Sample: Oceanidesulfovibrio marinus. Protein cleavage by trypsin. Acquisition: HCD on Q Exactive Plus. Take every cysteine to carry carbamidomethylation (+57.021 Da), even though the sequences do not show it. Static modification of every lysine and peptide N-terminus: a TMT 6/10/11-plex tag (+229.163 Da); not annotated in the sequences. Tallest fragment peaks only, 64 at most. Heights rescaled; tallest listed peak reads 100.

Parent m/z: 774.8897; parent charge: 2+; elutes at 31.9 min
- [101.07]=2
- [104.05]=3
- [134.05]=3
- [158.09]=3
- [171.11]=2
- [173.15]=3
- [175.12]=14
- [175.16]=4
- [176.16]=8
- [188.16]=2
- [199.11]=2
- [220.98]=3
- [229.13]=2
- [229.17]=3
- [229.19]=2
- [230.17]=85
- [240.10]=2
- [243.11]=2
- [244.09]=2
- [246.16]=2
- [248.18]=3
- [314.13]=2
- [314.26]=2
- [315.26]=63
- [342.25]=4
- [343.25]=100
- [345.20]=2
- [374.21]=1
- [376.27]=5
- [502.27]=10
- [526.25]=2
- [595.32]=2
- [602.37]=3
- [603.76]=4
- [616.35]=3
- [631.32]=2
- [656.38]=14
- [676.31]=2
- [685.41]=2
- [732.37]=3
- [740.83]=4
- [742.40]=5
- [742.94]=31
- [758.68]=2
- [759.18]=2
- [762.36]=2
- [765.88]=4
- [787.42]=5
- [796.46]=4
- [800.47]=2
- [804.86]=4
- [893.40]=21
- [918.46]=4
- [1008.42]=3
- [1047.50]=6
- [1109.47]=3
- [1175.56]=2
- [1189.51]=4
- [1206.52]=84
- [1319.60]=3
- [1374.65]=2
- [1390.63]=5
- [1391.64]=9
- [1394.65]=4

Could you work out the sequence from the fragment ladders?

Precursor neutral mass is 1547.765 Da (m/z 774.8897, charge state 2+).

y series, C-terminal residue first, counted from water plus a proton (19.018):
y1 175.12: +156.10 = R
y2 246.16: +71.04 = A
y3 374.21: +128.05 = Q
y4 502.27: +128.06 = Q
y5 631.32: +129.05 = E
y6 762.36: +131.04 = M
y7 893.40: +131.04 = M
y8 1008.42: +115.02 = D
y9 1109.47: +101.05 = T
y10 1206.52: +97.05 = P
Subtracting the last y ion from MH+: 342.25 = L/I with the terminal +229.16

b series read N-terminus first; origin at a proton (1.007):
b1 343.25: +342.24 = L/I with the terminal +229.16
b 656.38: +313.13 = an unread stretch
b 787.42: +131.04 = M
b 918.46: +131.04 = M
b 1047.50: +129.04 = E
b 1175.56: +128.06 = Q
b 1374.65: +199.09 = a gap consistent with A + Q
From: last b ion; to: whole peptide (MH+ - H2O); difference: 156.11 = R

Matched to IPTDMMEQQAR, 1547.764 Da calc. Note that the steps do not separate L from I.

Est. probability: 99%
Explained peaks: b1 = 343.25; whole tag = 230.17; y10 = 1206.52; a1 = 315.26; y7 = 893.40; b4 = 656.38; y1 = 175.12; y4 = 502.27; b7 = 1047.50; b5 = 787.42; y10-17 = 1189.51; parent-18(2+) = 765.88; b6 = 918.46; y10(2+) = 603.76; y8 = 1008.42; y9 = 1109.47; y1-17 = 158.09; M immonium = 104.05; y6 = 762.36; Q immonium = 101.07; y2-17 = 229.13; b8 = 1175.56; y2 = 246.16; int(PTD) = 314.13; b10 = 1374.65; int(PT-28) = 171.11; y5 = 631.32; int(PT) = 199.11; y3 = 374.21